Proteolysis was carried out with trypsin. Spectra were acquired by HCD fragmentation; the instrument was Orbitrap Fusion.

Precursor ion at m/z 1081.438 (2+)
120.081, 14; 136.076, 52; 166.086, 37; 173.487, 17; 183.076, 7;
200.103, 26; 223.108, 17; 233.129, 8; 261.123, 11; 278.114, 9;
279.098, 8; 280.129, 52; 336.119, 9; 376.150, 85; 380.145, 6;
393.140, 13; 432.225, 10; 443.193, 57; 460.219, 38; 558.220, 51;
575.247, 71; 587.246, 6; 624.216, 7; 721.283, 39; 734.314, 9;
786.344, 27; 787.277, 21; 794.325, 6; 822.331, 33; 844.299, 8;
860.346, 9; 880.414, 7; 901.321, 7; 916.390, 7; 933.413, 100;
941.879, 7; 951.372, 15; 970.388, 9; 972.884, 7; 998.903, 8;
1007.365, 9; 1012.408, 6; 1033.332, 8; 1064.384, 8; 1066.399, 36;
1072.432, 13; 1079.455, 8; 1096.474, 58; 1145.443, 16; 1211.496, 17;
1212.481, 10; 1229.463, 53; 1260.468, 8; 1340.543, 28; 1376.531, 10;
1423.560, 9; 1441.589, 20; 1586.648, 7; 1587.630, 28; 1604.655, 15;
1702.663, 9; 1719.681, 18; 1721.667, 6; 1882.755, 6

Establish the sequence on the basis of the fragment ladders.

A neutral mass of 2160.861 Da follows from the precursor at m/z 1081.438 with charge 2+.

The y series is read from the C-terminus and starts from water plus a proton (19.018):
y1 166.086: +147.068 = F
y2 223.108: +57.022 = G
y3 280.129: +57.021 = G
y4 443.193: +163.064 = Y
y5 558.220: +115.027 = D
y6 721.283: +163.063 = Y
y7 822.331: +101.048 = T
y8 951.372: +129.041 = E
y9 1066.399: +115.027 = D
y10 1229.463: +163.064 = Y
y11 1376.531: +147.068 = F
y13 1587.630: +211.099 = a mass that would fit N + P
y14 1702.663: +115.033 = D
Beyond the last y ion, up to the whole peptide (MH+): 459.21 = residues not identified by this step

The b ions, taken from the N-terminus, build up from a proton (1.007):
b2 200.103: +199.096 = a mass that would fit A + Q
b4 460.219: +260.116 = a mass that would fit L/I + M(+15.99), or P + Y
b5 575.247: +115.028 = D
b7 786.344: +211.097 = a mass that would fit N + P
b8 933.413: +147.069 = F
b9 1096.474: +163.061 = Y
b10 1211.496: +115.022 = D
b11 1340.543: +129.047 = E
b12 1441.589: +101.046 = T
b13 1604.655: +163.066 = Y
b14 1719.681: +115.026 = D
b15 1882.755: +163.074 = Y
The whole peptide (MH+ - H2O) lies 261.10 above the last b ion, matching a mass that would fit F + N

From these steps alone: [199.096][260.116]D[211.097]FYDETYDYGGF.

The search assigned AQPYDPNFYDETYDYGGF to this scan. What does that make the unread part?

199.096 = AQ (calculated 199.096)
260.116 = PY (calculated 260.116)
211.097 = PN (calculated 211.096)
Peptide mass: 2160.859 Da (calculated).

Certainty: near certain
Explained peaks: 120.081 (imm. F), 136.076 (imm. Y), 166.086 (y_1), 183.076 (b_2-NH3), 200.103 (b_2), 223.108 (y_2), 233.129 (internal PY-CO), 261.123 (internal PY), 278.114 (internal YGG), 279.098 (internal YD), 280.129 (y_3), 336.119 (internal DYG), 376.150 (internal PYD), 380.145 (internal TYD), 393.140 (internal DYGG), 432.225 (a_4), 443.193 (y_4), 460.219 (b_4), 558.220 (y_5), 575.247 (b_5), 587.246 (internal PYDPN), 721.283 (y_6), 734.314 (internal PYDPNF), 786.344 (b_7), 822.331 (y_7), 916.390 (b_8-NH3), 933.413 (b_8), 951.372 (y_8), 1066.399 (y_9), 1072.432 (precursor-H2O 2+), 1079.455 (b_9-NH3), 1096.474 (b_9), 1211.496 (b_10), 1229.463 (y_10), 1340.543 (b_11), 1376.531 (y_11), 1441.589 (b_12), 1586.648 (b_13-H2O), 1587.630 (y_13), 1604.655 (b_13), 1702.663 (y_14), 1719.681 (b_14), 1882.755 (b_15)